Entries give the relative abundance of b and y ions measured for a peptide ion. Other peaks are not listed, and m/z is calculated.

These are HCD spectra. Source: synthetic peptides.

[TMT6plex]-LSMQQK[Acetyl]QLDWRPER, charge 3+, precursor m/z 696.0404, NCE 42
<peaks>
175.12 72 "y1"
279.16 5 "y4(2+)"
304.16 3 "y2"
343.25 31 "b1"
372.20 100 "y5(2+)"
401.21 64 "y3"
429.71 1 "y6(2+)"
430.29 44 "b2"
494.28 2 "b6(2+)"
550.29 2 "y8(2+)"
557.32 1 "y4"
561.33 26 "b3"
689.39 22 "b4"
743.39 11 "y5"
817.44 18 "b5"
858.42 1 "y6"
872.43 2 "y13(2+)"
987.55 4 "b6"
1115.61 2 "b7"
1343.72 2 "b9"
</peaks>

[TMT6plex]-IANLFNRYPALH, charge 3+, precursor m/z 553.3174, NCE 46
<peaks>
156.08 100 "y1"
269.16 5 "y2"
343.25 17 "b1"
414.29 18 "b2"
437.25 2 "y4"
528.33 47 "b3"
529.82 22 "b7(2+)"
611.35 4 "b8(2+)"
641.42 28 "b4"
659.88 5 "b9(2+)"
695.40 3 "b10(2+)"
788.49 12 "b5"
902.53 9 "b6"
1058.63 1 "b7"
1318.75 4 "b9"
</peaks>

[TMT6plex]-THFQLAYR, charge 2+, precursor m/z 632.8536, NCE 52
<peaks>
175.12 63 "y1"
331.22 49 "b1"
338.18 8 "y2"
372.21 17 "b4(2+)"
409.22 9 "y3"
468.28 100 "b2"
522.30 6 "y4"
615.35 29 "b3"
650.36 5 "y5"
743.40 12 "b4"
797.43 6 "y6"
</peaks>

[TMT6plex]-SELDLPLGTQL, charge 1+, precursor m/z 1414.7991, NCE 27
<peaks>
446.24 7 "b2"
559.33 13 "b3"
628.37 38 "y6"
674.36 74 "b4"
741.45 10 "y7"
787.44 100 "b5"
884.49 12 "b6"
997.58 24 "b7"
1054.60 14 "b8"
1155.65 14 "b9"
1283.70 19 "b10"
</peaks>